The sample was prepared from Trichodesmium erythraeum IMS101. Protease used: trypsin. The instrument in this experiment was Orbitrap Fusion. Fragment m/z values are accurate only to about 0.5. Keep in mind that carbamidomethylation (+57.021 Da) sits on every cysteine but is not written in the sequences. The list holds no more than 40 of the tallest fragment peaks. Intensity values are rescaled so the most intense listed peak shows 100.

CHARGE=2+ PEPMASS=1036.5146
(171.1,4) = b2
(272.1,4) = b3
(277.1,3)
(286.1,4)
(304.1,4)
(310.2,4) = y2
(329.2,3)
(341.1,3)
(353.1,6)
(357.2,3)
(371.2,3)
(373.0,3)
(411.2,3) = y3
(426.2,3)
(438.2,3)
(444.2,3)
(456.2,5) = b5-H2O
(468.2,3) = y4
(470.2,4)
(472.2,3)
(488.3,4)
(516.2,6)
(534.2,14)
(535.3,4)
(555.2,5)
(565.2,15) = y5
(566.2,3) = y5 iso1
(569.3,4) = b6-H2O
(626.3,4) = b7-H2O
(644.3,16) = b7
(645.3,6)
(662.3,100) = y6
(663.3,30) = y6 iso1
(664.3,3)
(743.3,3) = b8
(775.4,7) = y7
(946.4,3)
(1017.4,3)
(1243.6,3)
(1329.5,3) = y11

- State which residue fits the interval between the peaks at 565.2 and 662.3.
  The spacing comes out at 97.1. That corresponds to proline (P), residue mass 97.1.

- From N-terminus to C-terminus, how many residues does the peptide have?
  19 residues in total.

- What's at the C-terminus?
  That is lysine (K).

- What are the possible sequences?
  AVTDSLGVYDFEIPPGTYK
Conf.: very high, 99%
Also possible: none in contention

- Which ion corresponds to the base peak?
  Ion y6 is the peak at m/z 662.3: the last 6 residues (PPGTYK), charge 1+.